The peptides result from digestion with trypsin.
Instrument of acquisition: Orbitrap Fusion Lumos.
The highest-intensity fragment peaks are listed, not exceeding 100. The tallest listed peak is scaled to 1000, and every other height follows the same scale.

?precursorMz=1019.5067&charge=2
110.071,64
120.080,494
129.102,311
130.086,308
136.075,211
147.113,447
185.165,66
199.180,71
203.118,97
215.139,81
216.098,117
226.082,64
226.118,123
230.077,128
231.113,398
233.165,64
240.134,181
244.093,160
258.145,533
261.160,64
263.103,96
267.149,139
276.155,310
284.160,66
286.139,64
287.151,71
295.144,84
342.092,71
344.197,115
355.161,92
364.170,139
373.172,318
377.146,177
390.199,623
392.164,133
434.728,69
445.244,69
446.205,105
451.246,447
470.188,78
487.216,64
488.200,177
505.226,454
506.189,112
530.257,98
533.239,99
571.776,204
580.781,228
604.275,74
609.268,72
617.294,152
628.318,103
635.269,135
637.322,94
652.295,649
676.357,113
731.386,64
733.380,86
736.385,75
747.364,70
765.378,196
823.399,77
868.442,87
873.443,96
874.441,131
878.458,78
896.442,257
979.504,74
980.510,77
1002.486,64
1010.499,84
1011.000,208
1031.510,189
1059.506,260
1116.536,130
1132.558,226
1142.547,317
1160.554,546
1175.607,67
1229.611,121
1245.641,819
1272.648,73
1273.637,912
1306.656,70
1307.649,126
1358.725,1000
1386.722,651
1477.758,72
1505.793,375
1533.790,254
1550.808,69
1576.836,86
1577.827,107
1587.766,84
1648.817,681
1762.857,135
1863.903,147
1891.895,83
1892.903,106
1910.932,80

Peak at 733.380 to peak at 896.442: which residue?
Difference 163.062, in line with tyrosine (Y) (residue mass 163.063).

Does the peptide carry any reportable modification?
Negative.

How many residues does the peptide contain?
It contains 16 residues.

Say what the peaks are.
120.080: imm. F; 129.102: y1-H2O; 130.086: y1-NH3; 136.075: imm. Y; 147.113: y1; 215.139: int TL; 216.098: int NE-CO; 226.082: int NE-H2O; 226.118: int PQ; 230.077: int DN; 233.165: int IF-CO; 244.093: int NE; 258.145: y2-H2O; 261.160: int IF; 263.103: int FD; 267.149: a2; 276.155: y2; 295.144: b2; 373.172: y3-NH3; 377.146: int FDN; 390.199: y3; 446.205: int PQGY; 451.246: b3; 487.216: y4-H2O; 488.200: y4-NH3; 505.226: y4; 506.189: int FDNE; 530.257: b8(2+); 571.776: b9-H2O(2+); 580.781: b9(2+); 609.268: int PQGYY; 628.318: b10-H2O(2+); 635.269: y5-NH3; 637.322: b10(2+); 652.295: y5; 676.357: b5; 733.380: b6; 747.364: y6-H2O; 765.378: y6; 868.442: a7; 878.458: y7; 896.442: b7; 979.504: y8; 980.510: y8+i; 1010.499: p-H2O(2+); 1011.000: p-NH3(2+); 1031.510: a8; 1059.506: b8; 1132.558: a9; 1142.547: b9-H2O; 1160.554: b9; 1245.641: a10; 1273.637: b10; 1358.725: a11; 1386.722: b11; 1505.793: a12; 1533.790: b12; 1587.766: y13; 1648.817: b13; 1762.857: b14; 1863.903: a15; 1891.895: b15; 1892.903: b15+i

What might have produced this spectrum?
  FFRPQGYYTLIFDNEK: secure